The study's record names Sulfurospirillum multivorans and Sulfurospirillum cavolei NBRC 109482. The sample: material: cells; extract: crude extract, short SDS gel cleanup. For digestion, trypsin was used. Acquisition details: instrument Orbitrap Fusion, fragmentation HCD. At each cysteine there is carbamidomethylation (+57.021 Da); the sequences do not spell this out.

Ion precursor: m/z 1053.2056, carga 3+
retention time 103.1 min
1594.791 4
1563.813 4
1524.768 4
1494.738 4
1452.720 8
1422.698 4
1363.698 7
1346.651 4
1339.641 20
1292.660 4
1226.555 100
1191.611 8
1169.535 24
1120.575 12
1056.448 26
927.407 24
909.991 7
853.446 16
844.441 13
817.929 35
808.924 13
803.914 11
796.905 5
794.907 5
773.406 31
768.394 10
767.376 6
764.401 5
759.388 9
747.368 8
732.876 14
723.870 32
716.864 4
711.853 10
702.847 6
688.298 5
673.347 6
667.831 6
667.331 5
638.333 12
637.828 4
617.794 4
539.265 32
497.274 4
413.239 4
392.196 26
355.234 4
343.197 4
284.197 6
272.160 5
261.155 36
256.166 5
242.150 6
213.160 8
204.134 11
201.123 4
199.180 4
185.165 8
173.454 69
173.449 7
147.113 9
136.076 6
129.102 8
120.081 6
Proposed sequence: VIAETGAGQHGVATATVAALLGLECEVFMGGK 0.99
Theoretical neutral mass: 3156.5948 Da; Share of listed intensity explained: 75%; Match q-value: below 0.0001; Source protein: Tryptophan synthase beta chain (trpB1, A0AA86AKF3); Observed mass: 3156.595 Da
Ion assignments:
mz,ion
120.081,Imm-F
129.102,y1-H2O
147.113,y1
185.165,a2
201.123,internal TV
204.134,y2
213.160,b2
242.150,internal VAA
256.166,internal AAL
261.155,y3
272.160,internal VAT
284.197,b3
343.197,internal VATA
355.234,internal VAAL
392.196,y4
413.239,b4
539.265,y5
637.828,b14-H2O++
638.333,y6
673.347,b15-H2O++
723.870,b16-H2O++
732.876,b16++
767.376,y7
773.406,b17-H2O++
808.924,b18-H2O++
817.929,b18++
844.441,b19-H2O++
853.446,b19++
909.991,b20++
927.407,y8
1056.448,y9
1120.575,b12
1169.535,y10
1191.611,b13
1226.555,y11
1292.660,b14
1339.641,y12
1363.698,b15
1452.720,y13
1563.813,b17
1594.791,y15